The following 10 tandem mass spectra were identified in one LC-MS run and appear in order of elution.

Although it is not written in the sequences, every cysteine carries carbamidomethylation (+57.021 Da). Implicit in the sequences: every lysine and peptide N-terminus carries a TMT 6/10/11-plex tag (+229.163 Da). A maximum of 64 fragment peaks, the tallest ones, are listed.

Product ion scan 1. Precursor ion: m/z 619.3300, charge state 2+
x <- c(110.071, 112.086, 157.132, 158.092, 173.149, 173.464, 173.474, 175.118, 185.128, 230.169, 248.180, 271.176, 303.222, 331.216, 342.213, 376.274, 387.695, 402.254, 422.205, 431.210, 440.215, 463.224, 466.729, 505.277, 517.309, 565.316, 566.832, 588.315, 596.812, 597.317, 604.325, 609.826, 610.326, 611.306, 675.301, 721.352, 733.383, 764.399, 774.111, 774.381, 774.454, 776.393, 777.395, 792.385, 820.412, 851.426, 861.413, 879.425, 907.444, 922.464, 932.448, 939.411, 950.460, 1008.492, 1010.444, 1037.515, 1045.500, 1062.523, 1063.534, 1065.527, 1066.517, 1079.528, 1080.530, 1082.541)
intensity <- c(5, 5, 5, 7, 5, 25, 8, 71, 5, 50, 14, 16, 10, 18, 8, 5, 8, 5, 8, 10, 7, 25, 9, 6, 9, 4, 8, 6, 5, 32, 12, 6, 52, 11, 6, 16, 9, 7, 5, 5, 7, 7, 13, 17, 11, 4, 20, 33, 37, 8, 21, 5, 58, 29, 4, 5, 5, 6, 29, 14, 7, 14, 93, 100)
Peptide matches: {"TSSDTASAIR": "98%"}
Peak identities: 175.118 (y1); 517.309 (y5); 733.383 (y7); 820.412 (y8); 907.444 (y9); 331.216 (b1); 505.277 (b3); 721.352 (b5); 792.385 (b6); 879.425 (b7); 950.460 (b8); 1063.534 (b9); 158.092 (y1-17); 271.176 (y2-17); 342.213 (y3-17); 774.381 (b6-18); 861.413 (b7-18); 932.448 (b8-18); 303.222 (a1); 764.399 (a6); 851.426 (a7); 922.464 (a8); 610.326 (prec-18^2); 157.132 (internal-AI-28); 185.128 (internal-AI); 112.086 (immonium R-17); 230.169 (intact tag)

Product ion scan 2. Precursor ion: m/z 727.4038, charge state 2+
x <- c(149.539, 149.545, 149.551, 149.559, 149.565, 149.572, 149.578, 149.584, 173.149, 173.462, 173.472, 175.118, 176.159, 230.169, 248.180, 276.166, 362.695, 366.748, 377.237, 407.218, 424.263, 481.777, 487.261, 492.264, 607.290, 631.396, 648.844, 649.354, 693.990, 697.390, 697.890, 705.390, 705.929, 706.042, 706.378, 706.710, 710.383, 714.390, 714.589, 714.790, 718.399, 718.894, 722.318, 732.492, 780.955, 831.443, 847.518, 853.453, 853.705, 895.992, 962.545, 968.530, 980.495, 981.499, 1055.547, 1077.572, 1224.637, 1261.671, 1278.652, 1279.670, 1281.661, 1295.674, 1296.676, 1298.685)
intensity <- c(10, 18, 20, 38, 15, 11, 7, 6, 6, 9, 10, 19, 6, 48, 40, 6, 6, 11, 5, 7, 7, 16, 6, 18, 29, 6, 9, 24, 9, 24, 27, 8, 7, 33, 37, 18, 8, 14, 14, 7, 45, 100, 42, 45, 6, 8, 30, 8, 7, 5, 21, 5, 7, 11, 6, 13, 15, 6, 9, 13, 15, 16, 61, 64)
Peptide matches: {"FDDDKVTR": "99%"}
Peak identities: 175.118 (y1); 276.166 (y2); 732.492 (y4); 366.748 (y4^2); 847.518 (y5); 424.263 (y5^2); 962.545 (y6); 481.777 (y6^2); 1077.572 (y7); 377.237 (b1); 492.264 (b2); 607.290 (b3); 722.318 (b4); 1261.671 (b7-18); 718.399 (prec-18^2); 718.894 (prec-17^2); 230.169 (intact tag)

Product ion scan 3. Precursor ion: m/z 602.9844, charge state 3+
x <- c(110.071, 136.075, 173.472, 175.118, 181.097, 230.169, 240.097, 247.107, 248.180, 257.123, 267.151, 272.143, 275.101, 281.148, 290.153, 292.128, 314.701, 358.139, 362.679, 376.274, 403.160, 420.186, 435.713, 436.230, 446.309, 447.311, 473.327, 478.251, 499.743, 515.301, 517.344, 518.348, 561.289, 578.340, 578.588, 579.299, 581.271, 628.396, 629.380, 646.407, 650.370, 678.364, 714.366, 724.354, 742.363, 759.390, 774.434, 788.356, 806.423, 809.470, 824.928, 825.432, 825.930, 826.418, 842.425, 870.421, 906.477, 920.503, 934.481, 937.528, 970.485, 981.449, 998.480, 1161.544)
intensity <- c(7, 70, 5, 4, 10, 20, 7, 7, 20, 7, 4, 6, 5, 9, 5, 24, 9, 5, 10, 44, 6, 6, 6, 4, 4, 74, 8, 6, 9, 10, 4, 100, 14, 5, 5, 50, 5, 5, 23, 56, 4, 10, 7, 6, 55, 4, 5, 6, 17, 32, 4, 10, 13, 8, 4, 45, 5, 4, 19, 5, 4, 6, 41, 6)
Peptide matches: {"M[Oxidation]TTYQQYQAAK": "99%"}
Peak identities: 376.274 (y1); 447.311 (y2); 518.348 (y3); 646.407 (y4); 809.470 (y5); 937.528 (y6); 478.251 (b2); 579.299 (b3); 742.363 (b4); 870.421 (b5); 998.480 (b6); 1161.544 (b7); 628.396 (y4-18); 629.380 (y4-17); 920.503 (y6-17); 515.301 (b3-64); 561.289 (b3-18); 678.364 (b4-64); 724.354 (b4-18); 806.423 (b5-64); 934.481 (b6-64); 981.449 (b6-17); 714.366 (a4); 842.425 (a5); 970.485 (a6); 257.123 (internal-QQ); 292.128 (internal-YQ); 420.186 (internal-YQQ); 136.075 (immonium Y); 230.169 (intact tag)

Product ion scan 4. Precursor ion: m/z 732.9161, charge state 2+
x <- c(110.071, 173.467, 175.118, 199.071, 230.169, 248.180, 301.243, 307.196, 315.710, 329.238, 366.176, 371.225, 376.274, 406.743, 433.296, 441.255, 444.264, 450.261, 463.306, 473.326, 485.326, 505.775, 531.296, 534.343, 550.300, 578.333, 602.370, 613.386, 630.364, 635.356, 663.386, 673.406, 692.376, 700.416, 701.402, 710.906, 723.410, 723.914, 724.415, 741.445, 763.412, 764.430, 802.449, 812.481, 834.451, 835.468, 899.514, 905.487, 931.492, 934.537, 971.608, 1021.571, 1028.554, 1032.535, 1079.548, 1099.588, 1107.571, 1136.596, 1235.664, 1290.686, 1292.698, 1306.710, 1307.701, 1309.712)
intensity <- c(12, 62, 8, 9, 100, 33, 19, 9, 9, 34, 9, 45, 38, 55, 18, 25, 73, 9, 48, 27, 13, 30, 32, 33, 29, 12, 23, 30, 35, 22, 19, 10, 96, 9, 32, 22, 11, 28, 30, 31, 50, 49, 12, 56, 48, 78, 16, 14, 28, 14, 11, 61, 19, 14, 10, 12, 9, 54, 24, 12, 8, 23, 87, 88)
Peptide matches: {"VDSVATETGK": "99%"}
Peak identities: 376.274 (y1); 433.296 (y2); 534.343 (y3); 663.386 (y4); 764.430 (y5); 835.468 (y6); 934.537 (y7); 1021.571 (y8); 1136.596 (y9); 329.238 (b1); 444.264 (b2); 531.296 (b3); 630.364 (b4); 701.402 (b5); 802.449 (b6); 931.492 (b7); 1032.535 (b8); 301.243 (a1); 602.370 (a4); 673.406 (a5); 723.914 (prec-18^2); 230.169 (intact tag); 724.415 (prec-18^2 13C)

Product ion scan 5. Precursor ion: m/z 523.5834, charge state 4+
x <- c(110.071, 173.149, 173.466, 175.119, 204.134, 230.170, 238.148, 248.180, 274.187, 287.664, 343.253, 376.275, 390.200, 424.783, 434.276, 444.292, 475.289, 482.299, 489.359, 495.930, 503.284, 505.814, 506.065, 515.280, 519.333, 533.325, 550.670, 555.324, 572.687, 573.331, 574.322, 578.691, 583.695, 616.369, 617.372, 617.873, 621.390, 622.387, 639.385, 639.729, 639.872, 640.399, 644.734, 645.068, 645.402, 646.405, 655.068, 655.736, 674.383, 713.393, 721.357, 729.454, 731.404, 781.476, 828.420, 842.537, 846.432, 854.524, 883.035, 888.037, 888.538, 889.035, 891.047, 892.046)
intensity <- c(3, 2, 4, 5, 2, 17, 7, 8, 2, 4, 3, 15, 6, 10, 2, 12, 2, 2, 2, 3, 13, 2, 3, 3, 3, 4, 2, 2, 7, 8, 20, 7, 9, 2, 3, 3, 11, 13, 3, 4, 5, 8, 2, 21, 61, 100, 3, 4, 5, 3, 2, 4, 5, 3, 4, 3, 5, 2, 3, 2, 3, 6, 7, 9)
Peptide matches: {"IVSLKEDKDK": "90%"}
Peak identities: 376.275 (y1); 424.783 (y3^2); 482.299 (y4^2); 550.670 (y8^3); 583.695 (y9^3); 343.253 (b1); 622.387 (b7^2); 572.687 (b9^3); 230.170 (intact tag)

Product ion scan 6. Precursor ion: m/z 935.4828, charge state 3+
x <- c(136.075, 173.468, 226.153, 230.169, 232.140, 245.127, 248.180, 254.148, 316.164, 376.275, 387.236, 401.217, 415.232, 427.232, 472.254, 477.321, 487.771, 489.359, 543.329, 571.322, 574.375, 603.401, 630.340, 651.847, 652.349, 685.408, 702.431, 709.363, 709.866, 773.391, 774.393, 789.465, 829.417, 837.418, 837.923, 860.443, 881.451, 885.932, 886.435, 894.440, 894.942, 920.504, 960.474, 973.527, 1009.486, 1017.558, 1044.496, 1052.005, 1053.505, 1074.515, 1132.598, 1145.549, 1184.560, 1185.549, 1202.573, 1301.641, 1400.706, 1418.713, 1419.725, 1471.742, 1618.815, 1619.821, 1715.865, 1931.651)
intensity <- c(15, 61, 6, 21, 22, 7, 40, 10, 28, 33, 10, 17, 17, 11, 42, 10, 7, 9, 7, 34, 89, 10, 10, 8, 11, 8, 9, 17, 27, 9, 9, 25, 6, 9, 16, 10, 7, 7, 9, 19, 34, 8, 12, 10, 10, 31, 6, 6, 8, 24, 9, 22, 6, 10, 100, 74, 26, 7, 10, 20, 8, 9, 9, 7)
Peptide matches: {"REDMVILTDDQQNPMSQPTK": "99%"}
Peak identities: 376.275 (y1); 477.321 (y2); 574.375 (y3); 702.431 (y4); 789.465 (y5); 920.504 (y6); 1017.558 (y7); 630.340 (b3); 860.443 (b5); 973.527 (b6); 651.847 (b9^2); 709.363 (b10^2); 773.391 (b11^2); 837.418 (b12^2); 894.440 (b13^2); 1052.005 (b16^2); 685.408 (y4-17); 885.932 (b13-17^2); 230.169 (intact tag); 652.349 (b9^2 13C); 709.866 (b10^2 13C); 837.923 (b12^2 13C); 886.435 (b13-17^2 13C); 894.942 (b13^2 13C)

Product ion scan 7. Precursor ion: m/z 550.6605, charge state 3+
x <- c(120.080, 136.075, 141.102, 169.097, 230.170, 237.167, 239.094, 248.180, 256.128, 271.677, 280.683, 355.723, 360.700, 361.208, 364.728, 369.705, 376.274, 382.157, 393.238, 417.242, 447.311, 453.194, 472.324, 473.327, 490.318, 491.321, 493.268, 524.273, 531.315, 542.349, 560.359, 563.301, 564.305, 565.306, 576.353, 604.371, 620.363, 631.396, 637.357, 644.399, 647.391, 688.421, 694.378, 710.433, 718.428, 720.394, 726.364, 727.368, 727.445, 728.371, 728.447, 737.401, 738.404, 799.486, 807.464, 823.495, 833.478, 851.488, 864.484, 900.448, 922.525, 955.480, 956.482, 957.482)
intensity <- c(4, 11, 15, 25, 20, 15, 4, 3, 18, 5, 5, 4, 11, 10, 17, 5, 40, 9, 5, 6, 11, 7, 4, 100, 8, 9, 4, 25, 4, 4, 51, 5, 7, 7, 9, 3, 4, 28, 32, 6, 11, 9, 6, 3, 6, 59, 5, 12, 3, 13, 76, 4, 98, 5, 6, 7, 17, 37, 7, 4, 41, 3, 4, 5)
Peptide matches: {"MYITIAPASPK": "99%"}
Peak identities: 376.274 (y1); 473.327 (y2); 237.167 (y2^2); 560.359 (y3); 280.683 (y3^2); 631.396 (y4); 728.447 (y5); 364.728 (y5^2); 799.486 (y6); 361.208 (b1); 524.273 (b2); 637.357 (b3); 738.404 (b4); 851.488 (b5); 922.525 (b6); 542.349 (y3-18); 271.677 (y3-18^2); 710.433 (y5-18); 355.723 (y5-18^2); 720.394 (b4-18); 833.478 (b5-18); 823.495 (a5); 141.102 (internal-AP-28); 169.097 (internal-AP); 256.128 (internal-PAS); 136.075 (immonium Y); 230.170 (intact tag)

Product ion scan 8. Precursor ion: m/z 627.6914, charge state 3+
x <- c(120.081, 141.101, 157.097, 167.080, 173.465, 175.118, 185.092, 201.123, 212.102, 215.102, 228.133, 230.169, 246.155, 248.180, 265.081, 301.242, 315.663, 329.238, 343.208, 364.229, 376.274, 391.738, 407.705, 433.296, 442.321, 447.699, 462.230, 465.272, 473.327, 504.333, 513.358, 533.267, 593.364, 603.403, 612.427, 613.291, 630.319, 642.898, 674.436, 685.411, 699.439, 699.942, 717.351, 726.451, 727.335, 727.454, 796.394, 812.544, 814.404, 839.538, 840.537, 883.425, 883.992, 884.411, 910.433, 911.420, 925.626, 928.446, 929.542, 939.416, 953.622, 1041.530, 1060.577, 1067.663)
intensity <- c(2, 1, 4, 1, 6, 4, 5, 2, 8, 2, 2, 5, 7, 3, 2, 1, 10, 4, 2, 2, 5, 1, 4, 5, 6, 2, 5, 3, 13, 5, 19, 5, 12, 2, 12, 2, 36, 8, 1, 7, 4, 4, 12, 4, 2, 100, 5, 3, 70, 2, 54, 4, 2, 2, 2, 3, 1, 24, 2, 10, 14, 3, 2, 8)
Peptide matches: {"VLAVDLLNPSPASEAR": "99%"}
Peak identities: 175.118 (y1); 246.155 (y2); 462.230 (y4); 533.267 (y5); 630.319 (y6); 315.663 (y6^2); 717.351 (y7); 814.404 (y8); 407.705 (y8^2); 928.446 (y9); 1041.530 (y10); 329.238 (b1); 442.321 (b2); 513.358 (b3); 612.427 (b4); 727.454 (b5); 840.537 (b6); 953.622 (b7); 1067.663 (b8); 613.291 (y6-17); 796.394 (y8-18); 910.433 (y9-18); 911.420 (y9-17); 301.242 (a1); 812.544 (a6); 925.626 (a7); 157.097 (internal-PS-28); 167.080 (internal-PS-18); 185.092 (internal-PS); 212.102 (internal-NP); 215.102 (internal-VD); 228.133 (internal-LN); 230.169 (intact tag)

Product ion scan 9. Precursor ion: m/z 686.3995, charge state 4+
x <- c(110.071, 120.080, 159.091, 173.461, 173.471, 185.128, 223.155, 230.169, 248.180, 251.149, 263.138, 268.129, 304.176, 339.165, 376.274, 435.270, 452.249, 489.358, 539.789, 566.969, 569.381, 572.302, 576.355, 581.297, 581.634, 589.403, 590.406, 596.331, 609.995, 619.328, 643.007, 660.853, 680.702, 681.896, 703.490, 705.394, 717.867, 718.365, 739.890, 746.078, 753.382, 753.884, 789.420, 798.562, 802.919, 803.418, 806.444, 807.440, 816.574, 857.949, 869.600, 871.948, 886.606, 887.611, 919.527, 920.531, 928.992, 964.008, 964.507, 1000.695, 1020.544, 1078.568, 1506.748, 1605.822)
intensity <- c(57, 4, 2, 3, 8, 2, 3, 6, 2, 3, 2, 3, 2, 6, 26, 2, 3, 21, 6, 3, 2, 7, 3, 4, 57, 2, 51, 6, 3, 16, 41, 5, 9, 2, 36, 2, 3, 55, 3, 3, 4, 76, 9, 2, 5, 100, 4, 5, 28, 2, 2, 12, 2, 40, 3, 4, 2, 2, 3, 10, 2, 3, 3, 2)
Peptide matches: {"RYTEGLELEDAVHIALLTLK": "99%"}
Peak identities: 376.274 (y1); 489.358 (y2); 590.406 (y3); 703.490 (y4); 816.574 (y5); 887.611 (y6); 1000.695 (y7); 569.381 (y8^2); 1078.568 (b7); 539.789 (b7^2); 596.331 (b8^2); 660.853 (b9^2); 718.365 (b10^2); 1506.748 (b11); 753.884 (b11^2); 1605.822 (b12); 803.418 (b12^2); 871.948 (b13^2); 581.634 (b13^3); 619.328 (b14^3); 964.008 (b15^2); 643.007 (b15^3); 1020.544 (b16^2); 680.702 (b16^3); 798.562 (y5-18); 869.600 (y6-18); 681.896 (prec-18^4); 185.128 (internal-IA); 223.155 (internal-HI-28); 251.149 (internal-HI); 435.270 (internal-HIAL); 110.071 (immonium H); 230.169 (intact tag); 964.507 (b15^2 13C)

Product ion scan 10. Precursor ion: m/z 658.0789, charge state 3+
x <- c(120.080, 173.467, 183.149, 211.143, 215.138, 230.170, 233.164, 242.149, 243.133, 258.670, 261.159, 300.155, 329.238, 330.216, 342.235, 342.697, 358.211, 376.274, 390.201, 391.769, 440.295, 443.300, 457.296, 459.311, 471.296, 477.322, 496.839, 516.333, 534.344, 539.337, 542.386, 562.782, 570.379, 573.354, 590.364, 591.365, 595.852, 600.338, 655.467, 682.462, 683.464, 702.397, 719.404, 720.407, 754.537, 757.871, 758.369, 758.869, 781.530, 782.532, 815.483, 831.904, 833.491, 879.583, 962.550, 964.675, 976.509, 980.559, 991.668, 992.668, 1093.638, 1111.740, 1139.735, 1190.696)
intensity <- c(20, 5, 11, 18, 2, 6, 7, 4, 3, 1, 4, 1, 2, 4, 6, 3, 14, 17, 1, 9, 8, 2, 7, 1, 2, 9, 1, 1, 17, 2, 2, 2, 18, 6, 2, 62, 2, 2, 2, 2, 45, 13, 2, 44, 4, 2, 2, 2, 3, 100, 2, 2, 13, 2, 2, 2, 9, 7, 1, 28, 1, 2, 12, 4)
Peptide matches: {"VQILVPLFIEGGTK": "99%"}
Peak identities: 376.274 (y1); 477.322 (y2); 534.344 (y3); 591.365 (y4); 720.407 (y5); 833.491 (y6); 980.559 (y7); 1093.638 (y8); 1190.696 (y9); 595.852 (y9^2); 329.238 (b1); 457.296 (b2); 570.379 (b3); 683.464 (b4); 782.532 (b5); 879.583 (b6); 992.668 (b7); 1139.735 (b8); 459.311 (y2-18); 516.333 (y3-18); 258.670 (y3-18^2); 573.354 (y4-18); 702.397 (y5-18); 815.483 (y6-18); 962.550 (y7-18); 542.386 (a3); 655.467 (a4); 754.537 (a5); 964.675 (a7); 1111.740 (a8); 183.149 (internal-PL-28); 211.143 (internal-PL); 215.138 (internal-IE-28); 233.164 (internal-LF-28); 242.149 (internal-QI); 243.133 (internal-IE); 261.159 (internal-LF); 300.155 (internal-IEG); 358.211 (internal-PLF); 390.201 (internal-FIE); 471.296 (internal-PLFI); 600.338 (internal-PLFIE); 120.080 (immonium F); 230.170 (intact tag)

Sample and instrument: Sample source (organism): Thermochaetoides thermophila. Conditions of this sample: strain: CGMCC 3.17990; material: mycelium; medium: CCM medium; time: 3 days growth; temperature: 30, 50 and 55 °C mixed in one TMT set; fraction: 11. Digestion enzyme: trypsin. Acquisition details: instrument Q Exactive Plus, fragmentation HCD.